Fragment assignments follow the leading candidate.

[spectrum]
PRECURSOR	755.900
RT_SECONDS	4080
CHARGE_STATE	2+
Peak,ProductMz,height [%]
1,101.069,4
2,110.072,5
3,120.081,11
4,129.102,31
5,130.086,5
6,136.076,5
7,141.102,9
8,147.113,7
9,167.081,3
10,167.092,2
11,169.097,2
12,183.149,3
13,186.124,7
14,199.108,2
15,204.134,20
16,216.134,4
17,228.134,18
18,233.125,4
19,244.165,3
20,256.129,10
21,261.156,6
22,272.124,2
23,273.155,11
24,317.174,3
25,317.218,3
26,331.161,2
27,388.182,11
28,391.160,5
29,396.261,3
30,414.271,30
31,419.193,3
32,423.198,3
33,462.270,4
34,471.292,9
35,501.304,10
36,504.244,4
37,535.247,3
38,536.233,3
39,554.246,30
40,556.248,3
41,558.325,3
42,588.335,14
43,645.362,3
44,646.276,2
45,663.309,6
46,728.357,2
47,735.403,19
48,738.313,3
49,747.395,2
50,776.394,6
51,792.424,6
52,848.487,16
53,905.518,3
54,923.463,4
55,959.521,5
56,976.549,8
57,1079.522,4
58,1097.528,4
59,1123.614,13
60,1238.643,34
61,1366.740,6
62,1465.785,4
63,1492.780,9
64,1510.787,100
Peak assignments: 147.113 y1 | 204.134 y2 | 317.218 y3 | 414.271 y4 | 501.304 y5 | 588.335 y6 | 735.403 y7 | 848.487 y8 | 976.549 y9 | 1123.614 y10 | 1238.643 y11 | 1366.740 y12 | 273.155 b2 | 388.182 b3 | 535.247 b4 | 663.309 b5 | 776.394 b6 | 923.463 b7 | 1097.528 b9 | 129.102 y1-18 | 130.086 y1-17 | 186.124 y2-18 | 396.261 y4-18 | 959.521 y9-17 | 256.129 b2-17 | 646.276 b5-17 | 1079.522 b9-18 | 1510.787 parent | 272.124 int SSP | 391.160 int DFQ | 419.193 int FSSP | 504.244 int DFQL | 120.081 imm. F
Candidate: (+57.02)-SKDFQLFSSPLGK [0.80] / SK(+57.02)DFQLFSSPLGK [0.05] / none of these [0.15]
The doubt is over which residue is modified.
Observed mass: 1509.785 Da

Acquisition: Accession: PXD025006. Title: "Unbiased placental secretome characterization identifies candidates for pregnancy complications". The sample originates from Mus musculus. The study characterises the proteins secreted by mouse placental endocrine (junctional zone) trophoblasts to build a placental secretome map and find candidate biomarkers of pregnancy complications. Conditioned media and cells of primary trophoblast cultures, FACS-sorted endocrine trophoblasts, and plasma from pregnant and non-pregnant mice were analysed by LC-MS/MS. The protein sample was treated with trypsin for digestion. Acquired on Q Exactive.